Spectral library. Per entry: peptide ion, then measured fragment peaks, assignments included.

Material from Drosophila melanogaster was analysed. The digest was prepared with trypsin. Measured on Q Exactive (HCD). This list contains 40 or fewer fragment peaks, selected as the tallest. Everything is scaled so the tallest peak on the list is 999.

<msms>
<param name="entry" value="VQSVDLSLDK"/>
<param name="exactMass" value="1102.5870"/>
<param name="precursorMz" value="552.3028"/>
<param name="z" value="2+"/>
<mz>110.072 117.102 120.080 129.102 130.086 147.113 194.081 199.180 200.139 201.123 209.103 211.107 227.176 228.134 232.141 262.139 297.154 298.139 302.134 304.177 316.148 322.187 375.224 413.167 415.219 429.232 462.255 484.239 493.760 575.340 690.365 774.420 775.410 783.472 789.435 875.455 876.467 896.552 967.591 987.497</mz>
<intensity>258 758 94 156 97 213 137 180 83 113 334 381 95 505 136 280 116 104 234 247 134 108 198 110 83 81 377 91 232 317 288 134 84 429 150 111 999 129 85 194</intensity>
<assignment>"" "" "" "y1-H2O" "y1-NH3" "y1" "" "" "a2" "int. LS" "" "b2-NH3" "" "b2" "" "y2" "b3-H2O" "b3-NH3" "int. SVD" "" "int. DLS" "" "y3" "" "int. SVDL" "int. DLSL" "y4" "" "y9-H2O++" "y5" "y6" "" "" "" "y7" "" "y8" "" "" "y9-NH3"</assignment>
</msms>
P(correct): 0.99

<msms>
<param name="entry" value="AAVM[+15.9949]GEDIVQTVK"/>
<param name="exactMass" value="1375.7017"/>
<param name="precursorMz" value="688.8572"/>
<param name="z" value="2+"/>
<mz>101.071 110.072 115.087 120.081 129.066 129.102 130.086 136.076 143.081 147.113 159.091 166.086 173.129 175.119 182.081 197.129 201.123 202.083 214.118 216.098 218.150 226.120 242.150 247.109 276.167 347.138 347.228 536.289 574.355 670.378 671.392 677.361 802.467 853.372 917.361 966.446 988.529 1030.458 1071.571 1135.567</mz>
<intensity>380 795 240 360 159 572 344 470 598 596 316 390 222 319 195 308 156 165 159 999 164 180 469 198 347 211 226 205 265 388 204 852 233 370 243 167 646 164 195 241</intensity>
<assignment>"immonium Q" "" "a2" "" "" "y1-H2O" "y1-NH3" "" "b2" "y1" "" "" "" "" "" "" "" "" "" "" "" "" "b3" "" "" "" "y3" "" "y5" "" "" "" "y7" "" "" "" "y9" "" "y10-CH4SO" "y10"</assignment>
</msms>
P(correct): 0.99

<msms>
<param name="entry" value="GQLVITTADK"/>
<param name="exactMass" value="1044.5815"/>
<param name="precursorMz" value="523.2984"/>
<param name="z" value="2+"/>
<mz>110.071 120.081 129.066 129.102 130.086 136.076 141.066 143.082 147.113 152.034 158.092 169.061 171.149 173.128 175.119 185.165 186.087 201.123 213.159 216.134 236.114 246.181 253.117 254.124 254.150 262.139 282.143 299.171 310.099 333.176 364.161 378.192 396.198 434.224 535.271 579.237 648.355 747.425 845.468 860.507</mz>
<intensity>157 75 141 351 104 71 80 119 174 71 60 386 124 339 117 117 999 157 95 99 247 105 90 339 88 118 66 289 75 107 408 59 274 172 290 85 501 356 100 314</intensity>
<assignment>"" "" "" "y1-H2O" "y1-NH3" "" "" "" "y1" "" "a2" "b2-NH3" "" "" "" "int. LV-CO" "b2" "" "int. LV" "" "" "" "" "" "" "y2" "b3-NH3" "b3" "" "y3" "" "" "" "y4" "y5" "" "y6" "y7" "" "y8"</assignment>
</msms>
P(correct): 0.99

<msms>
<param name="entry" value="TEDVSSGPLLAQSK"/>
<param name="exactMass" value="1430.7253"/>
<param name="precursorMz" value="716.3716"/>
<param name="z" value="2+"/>
<mz>101.071 102.055 110.072 120.081 126.055 129.102 130.087 136.076 138.055 140.071 143.081 147.113 159.092 168.065 173.128 175.119 185.092 187.108 203.103 204.087 215.102 231.098 234.145 245.077 253.118 328.114 344.192 345.177 346.124 362.203 417.196 433.240 445.192 546.325 756.462 813.484 900.515 987.546 1086.620 1201.643</mz>
<intensity>91 120 145 96 68 136 74 116 146 84 125 115 68 146 70 106 86 210 516 68 69 539 150 118 74 107 65 74 999 148 131 394 69 148 176 270 262 598 86 126</intensity>
<assignment>"immonium Q" "immonium E" "" "" "" "y1-H2O" "y1-NH3" "" "" "" "" "y1" "" "" "" "" "" "int. VS" "a2" "" "int. DV" "b2" "y2" "int. ED" "" "b3-H2O" "y3-H2O" "y3-NH3" "b3" "y3" "a4" "y4" "b4" "y5" "y7" "y8" "y9" "y10" "y11" "y12"</assignment>
</msms>
P(correct): 0.99

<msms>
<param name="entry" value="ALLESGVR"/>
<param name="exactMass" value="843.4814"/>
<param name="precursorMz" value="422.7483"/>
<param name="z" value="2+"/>
<mz>101.071 102.055 110.072 115.087 120.081 129.102 130.086 134.096 136.076 143.081 147.113 157.133 158.092 173.128 175.119 181.134 185.128 187.144 199.180 201.123 215.139 227.175 243.134 257.159 274.187 331.210 401.212 418.241 441.208 472.288 502.302 529.274 531.332 547.283 601.333 613.337 618.292 630.356 642.354 660.367</mz>
<intensity>56 86 247 60 176 227 137 92 150 126 131 966 89 122 393 82 448 83 308 148 162 96 105 65 340 54 45 631 61 92 48 109 62 727 63 52 136 71 48 999</intensity>
<assignment>"" "immonium E" "" "" "" "" "" "" "" "" "" "a2" "y1-NH3" "" "y1" "" "b2" "" "int. LL-CO" "" "int. LE-CO" "int. LL" "int. LE" "y2-NH3" "y2" "y3" "y4-NH3" "y4" "" "" "" "y5-H2O" "" "y5" "" "" "" "" "y6-H2O" "y6"</assignment>
</msms>
P(correct): 0.99